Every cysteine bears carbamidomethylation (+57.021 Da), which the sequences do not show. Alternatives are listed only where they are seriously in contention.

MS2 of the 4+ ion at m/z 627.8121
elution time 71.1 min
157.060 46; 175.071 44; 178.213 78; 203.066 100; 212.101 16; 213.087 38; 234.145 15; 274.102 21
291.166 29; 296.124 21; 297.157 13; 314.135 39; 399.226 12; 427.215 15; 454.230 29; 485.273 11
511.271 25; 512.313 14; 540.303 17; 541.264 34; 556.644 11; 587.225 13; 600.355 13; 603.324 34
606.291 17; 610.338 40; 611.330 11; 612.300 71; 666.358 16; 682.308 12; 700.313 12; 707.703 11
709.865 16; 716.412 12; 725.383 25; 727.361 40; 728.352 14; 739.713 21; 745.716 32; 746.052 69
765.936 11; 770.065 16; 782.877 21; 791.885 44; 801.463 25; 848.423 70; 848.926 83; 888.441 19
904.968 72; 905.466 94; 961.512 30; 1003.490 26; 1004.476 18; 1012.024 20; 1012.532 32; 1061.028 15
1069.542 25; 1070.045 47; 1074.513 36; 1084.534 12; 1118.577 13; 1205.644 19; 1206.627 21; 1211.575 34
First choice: SDAPDTLLLEK(+114.04)HADYIASYGSK (prob. 99%)
Precursor error: +0.5 ppm
Matched intensity: 71%
Cleavages seen: 19 of 21
From protein: Geranylgeranyl transferase type-2 subunit beta (RABGGTB, P53611)
Neutral mass: 2507.219 Da
Order not fixed by the main ion series: S1-D2, S21-K22
Assignments:
175.071 a2
203.066 b2
213.087 internal PD
234.145 y2
274.102 b3
291.166 y3
296.124 internal PDT-H2O
314.135 internal PDT
454.230 y4
485.273 internal LEK(+114.04)
540.303 internal PDTLL
541.264 y5
587.225 b6
606.291 y11 2+
612.300 y6
682.308 b7-H2O
700.313 b7
725.383 y7
727.361 y12 2+
745.716 y19 3+
746.052 y19 3+ 13C
782.877 y13-H2O 2+
791.885 y13 2+
848.423 y14 2+
848.926 y14 2+ 13C
888.441 y8
904.968 y15 2+
905.466 y15 2+ 13C
961.512 y16 2+
1003.490 y9
1012.024 y17 2+
1012.532 y17 2+ 13C
1061.028 y18-NH3 2+
1069.542 y18 2+
1070.045 y18 2+ 13C
1074.513 y10
1211.575 y11

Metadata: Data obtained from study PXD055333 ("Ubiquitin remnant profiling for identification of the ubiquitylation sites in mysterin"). Sample: Homo sapiens. Proteins were subjected to digestion with trypsin. Spectra were acquired by HCD fragmentation; the instrument was Orbitrap Fusion Lumos.